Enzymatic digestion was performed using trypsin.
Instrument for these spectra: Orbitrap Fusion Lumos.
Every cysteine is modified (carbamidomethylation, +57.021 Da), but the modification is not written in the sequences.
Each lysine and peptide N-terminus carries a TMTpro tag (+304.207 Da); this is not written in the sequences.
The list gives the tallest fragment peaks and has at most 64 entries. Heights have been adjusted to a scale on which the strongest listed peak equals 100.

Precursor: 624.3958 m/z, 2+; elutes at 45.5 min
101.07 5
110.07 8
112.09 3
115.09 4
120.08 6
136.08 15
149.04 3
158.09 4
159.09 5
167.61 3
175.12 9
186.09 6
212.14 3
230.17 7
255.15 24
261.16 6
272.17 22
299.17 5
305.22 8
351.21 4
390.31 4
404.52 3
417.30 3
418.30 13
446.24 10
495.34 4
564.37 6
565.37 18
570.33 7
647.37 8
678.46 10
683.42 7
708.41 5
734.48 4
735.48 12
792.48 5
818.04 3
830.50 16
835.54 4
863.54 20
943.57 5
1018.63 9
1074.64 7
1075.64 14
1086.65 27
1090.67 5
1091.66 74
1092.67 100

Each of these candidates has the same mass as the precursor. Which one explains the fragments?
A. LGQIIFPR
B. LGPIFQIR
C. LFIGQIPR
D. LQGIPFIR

Option C, LFIGQIPR.

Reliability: very strong
Ions assigned:
m/z 255.15: y2-NH3
m/z 272.17: y2
m/z 863.54: b5
m/z 565.37: b2
m/z 830.50: y7
m/z 418.30: b1
m/z 735.48: b4
m/z 678.46: b3
m/z 446.24: int. FIGQ
m/z 175.12: y1
m/z 305.22: intact tag
m/z 683.42: y6
m/z 570.33: y5
m/z 120.08: F immonium
m/z 101.07: Q immonium
m/z 299.17: int. IGQ
m/z 390.31: a1
m/z 835.54: a5
m/z 158.09: y1-NH3
m/z 112.09: R-NH3 immonium